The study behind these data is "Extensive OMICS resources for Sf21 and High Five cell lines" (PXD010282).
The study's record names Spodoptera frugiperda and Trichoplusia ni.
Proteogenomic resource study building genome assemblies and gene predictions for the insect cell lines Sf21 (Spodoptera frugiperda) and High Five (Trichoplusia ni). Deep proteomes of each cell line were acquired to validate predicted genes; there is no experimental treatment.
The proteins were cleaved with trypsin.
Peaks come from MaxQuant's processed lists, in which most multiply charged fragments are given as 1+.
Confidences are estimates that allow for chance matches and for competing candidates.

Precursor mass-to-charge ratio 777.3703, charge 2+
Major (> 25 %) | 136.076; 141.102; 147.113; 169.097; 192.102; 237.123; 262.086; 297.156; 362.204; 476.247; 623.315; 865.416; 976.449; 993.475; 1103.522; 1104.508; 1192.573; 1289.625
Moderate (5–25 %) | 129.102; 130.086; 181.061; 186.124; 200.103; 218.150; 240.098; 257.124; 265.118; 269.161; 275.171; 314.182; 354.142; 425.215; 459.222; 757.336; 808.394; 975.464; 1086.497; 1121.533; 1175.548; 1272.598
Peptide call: YTPAQQGGQFNSGAK
Confidence: 0.99
Modifications: none
Mass error: -0.6 ppm
Matched intensity: 83%
Bonds covered: 12 of 14
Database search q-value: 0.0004
Peak annotations: 129.10 is y1-H2O; 130.09 is y1-NH3; 136.08 is Imm-Y; 141.10 is int(PA-CO); 147.11 is y1; 169.10 is int(PA); 200.10 is int(AQ); 218.15 is y2; 237.12 is a2; 257.12 is int(QQ); 265.12 is b2; 275.17 is y3; 297.16 is int(PAQ); 362.20 is y4; 425.22 is int(PAQQ); 459.22 is y5-NH3; 476.25 is y5; 623.32 is y6; 808.39 is y8; 865.42 is y9; 975.46 is y10-H2O; 976.45 is y10-NH3; 993.48 is y10; 1103.52 is y11-H2O; 1104.51 is y11-NH3; 1121.53 is y11; 1175.55 is y12-NH3; 1192.57 is y12; 1272.60 is y13-NH3; 1289.63 is y13